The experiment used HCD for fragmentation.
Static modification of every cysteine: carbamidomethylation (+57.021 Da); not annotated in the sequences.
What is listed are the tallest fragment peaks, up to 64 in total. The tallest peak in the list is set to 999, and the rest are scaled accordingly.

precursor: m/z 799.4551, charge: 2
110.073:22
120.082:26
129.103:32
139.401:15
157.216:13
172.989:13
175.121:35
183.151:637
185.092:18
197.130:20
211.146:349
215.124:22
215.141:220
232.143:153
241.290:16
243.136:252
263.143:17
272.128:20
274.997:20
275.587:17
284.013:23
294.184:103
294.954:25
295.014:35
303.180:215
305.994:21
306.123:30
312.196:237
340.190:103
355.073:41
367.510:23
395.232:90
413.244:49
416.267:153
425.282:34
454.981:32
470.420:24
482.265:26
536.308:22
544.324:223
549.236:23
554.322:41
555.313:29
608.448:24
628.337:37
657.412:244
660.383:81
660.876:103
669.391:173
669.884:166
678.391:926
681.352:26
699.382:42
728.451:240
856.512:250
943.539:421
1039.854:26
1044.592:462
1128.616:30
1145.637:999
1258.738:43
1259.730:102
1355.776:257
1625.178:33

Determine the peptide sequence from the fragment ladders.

Neutral precursor mass: 1596.896 Da, from m/z 799.4551 at charge 2+.

We read the y series from the C-terminus, starting from water plus a proton (19.018):
y1 175.121: +156.103 = R
y2 232.143: +57.022 = G
y3 303.180: +71.037 = A
y4 416.267: +113.087 = L/I
y5 544.324: +128.057 = Q
y6 657.412: +113.088 = L/I
y7 728.451: +71.039 = A
y8 856.512: +128.061 = Q
y9 943.539: +87.027 = S
y10 1044.592: +101.053 = T
y11 1145.637: +101.045 = T
y12 1258.738: +113.101 = L/I
y13 1355.776: +97.038 = P
MH+ - last y ion: 242.13 = possibly E + L/I, or K + N (order not shown)

Series: b; read from: N-terminus; start: a proton (1.007):
b2 243.136: +242.129 = possibly E + L/I, or K + N (order not shown)
b3 340.190: +97.054 = P
b5 554.322: +214.132 = possibly L/I + T (order not shown)

So far the sequence reads [gap 242.129]PLTTSQALQLAGR, with masses in place of the unread parts. I and L are not distinguished.

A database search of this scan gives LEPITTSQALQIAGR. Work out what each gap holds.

Gap 242.129 -> LE (242.127)
Peptide mass: 1596.884 Da (calculated).

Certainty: 99%
Interpreted peaks:
175.121,y1
232.143,y2
303.180,y3
416.267,y4
544.324,y5
657.412,y6
728.451,y7
856.512,y8
943.539,y9
1044.592,y10
1145.637,y11
1258.738,y12
1355.776,y13
678.391,y13++
243.136,b2
340.190,b3
554.322,b5
1128.616,y11-NH3
669.391,y13-H2O++
669.884,y13-NH3++
536.308,b5-H2O
215.141,a2
312.196,a3
183.151,internal PI-CO
211.146,internal PI
413.244,internal PITT
628.337,internal PITTSQ